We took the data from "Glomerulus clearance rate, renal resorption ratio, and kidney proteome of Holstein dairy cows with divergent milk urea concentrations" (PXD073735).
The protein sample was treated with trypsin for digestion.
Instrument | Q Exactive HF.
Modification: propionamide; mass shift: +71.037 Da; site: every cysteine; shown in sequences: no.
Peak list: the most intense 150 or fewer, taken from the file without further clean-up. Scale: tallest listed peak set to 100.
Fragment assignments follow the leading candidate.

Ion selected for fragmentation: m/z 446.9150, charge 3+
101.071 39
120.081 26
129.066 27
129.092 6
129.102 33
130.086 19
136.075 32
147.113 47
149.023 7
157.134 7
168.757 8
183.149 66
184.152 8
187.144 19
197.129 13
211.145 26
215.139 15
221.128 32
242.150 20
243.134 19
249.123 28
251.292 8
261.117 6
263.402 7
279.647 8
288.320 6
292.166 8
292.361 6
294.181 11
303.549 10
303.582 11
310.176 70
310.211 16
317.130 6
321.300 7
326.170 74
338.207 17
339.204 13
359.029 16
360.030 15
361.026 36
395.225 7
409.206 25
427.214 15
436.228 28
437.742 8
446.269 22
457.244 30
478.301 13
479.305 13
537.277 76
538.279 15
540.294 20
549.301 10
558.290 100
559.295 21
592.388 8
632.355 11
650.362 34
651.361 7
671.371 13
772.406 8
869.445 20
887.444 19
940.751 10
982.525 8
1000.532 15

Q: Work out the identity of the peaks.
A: {"147.113": "y1+", "310.176": "y2+", "457.244": "y3+", "558.290": "y4+", "279.647": "y4++", "671.371": "y5+", "887.444": "y7+", "1000.532": "y8+", "549.301": "y9++", "129.066": "b2+", "242.150": "b3+", "339.204": "b4+", "129.102": "y1-H2O+", "130.086": "y1-NH3+", "292.166": "y2-H2O+", "869.445": "y7-H2O+", "982.525": "y8-H2O+", "540.294": "y9-H2O++", "632.355": "y11-H2O++", "101.071": "a2+", "183.149": "LP-CO internal", "187.144": "TI-CO internal", "197.129": "TI-H2O internal", "211.145": "LP internal", "215.139": "TI internal", "221.128": "TF-CO internal", "249.123": "TF internal", "326.170": "PLD internal", "120.081": "F immonium", "136.075": "Y immonium", "184.152": "LP-CO internal isotope", "559.295": "y4+ isotope"}

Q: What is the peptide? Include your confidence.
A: GALPLDTITFYK (confidence 99%)

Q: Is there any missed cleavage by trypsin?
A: Missed cleavages: none.

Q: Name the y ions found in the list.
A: y1, y2, y3, y4, y5, y7, y8 and y9.

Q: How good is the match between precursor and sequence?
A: The calculated m/z comes out at 446.9150, for an error of +0.1 ppm.